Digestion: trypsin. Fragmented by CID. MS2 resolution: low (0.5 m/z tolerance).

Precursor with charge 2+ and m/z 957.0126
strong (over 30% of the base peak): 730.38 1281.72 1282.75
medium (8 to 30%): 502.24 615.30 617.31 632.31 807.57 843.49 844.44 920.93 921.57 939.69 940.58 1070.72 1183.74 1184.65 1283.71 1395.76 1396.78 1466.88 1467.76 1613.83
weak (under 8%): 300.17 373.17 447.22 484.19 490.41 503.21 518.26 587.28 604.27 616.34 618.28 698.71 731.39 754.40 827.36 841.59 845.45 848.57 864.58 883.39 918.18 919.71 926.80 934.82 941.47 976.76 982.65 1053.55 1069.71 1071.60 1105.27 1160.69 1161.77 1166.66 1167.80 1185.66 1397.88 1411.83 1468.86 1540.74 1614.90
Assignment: WLFANPDILILDEPTR
Probability: 0.99
Close rivals: none
Calculated monoisotopic mass: 1912.0094 Da | Intensity explained: 79% | Backbone bonds with an ion: 11 of 15 | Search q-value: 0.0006 | Source protein: Putative multiple sugar transport system ATP-binding protein (SAMN02745229_00830, A0A1M5V1Z8) | Measured neutral mass: 1912.011 Da | Stretches of unproven order: W1-L2, P14-R16
Marked peaks: 373.17 [y3] | 502.24 [y4] | 617.31 [y5] | 730.38 [y6] | 843.49 [y7] | 1069.71 [y9] | 1184.65 [y10] | 1281.72 [y11] | 1395.76 [y12] | 1466.88 [y13] | 1613.83 [y14] | 807.57 [y14^2+] | 300.17 [b2] | 447.22 [b3] | 518.26 [b4] | 632.31 [b5] | 844.44 [b7] | 1070.72 [b9] | 1183.74 [b10] | 1411.83 [b12] | 1540.74 [b13] | 484.19 [y4-18] | 615.30 [b5-17] | 827.36 [b7-17] | 1053.55 [b9-17] | 490.41 [a4] | 604.27 [a5] | 503.21 [y4 M+1] | 616.34 [b5-17 M+1] | 618.28 [y5 M+1] | 731.39 [y6 M+1] | 845.45 [b7 M+1] | 1071.60 [b9 M+1] | 1185.66 [y10 M+1] | 1282.75 [y11 M+1] | 1396.78 [y12 M+1] | 1467.76 [y13 M+1] | 1614.90 [y14 M+1]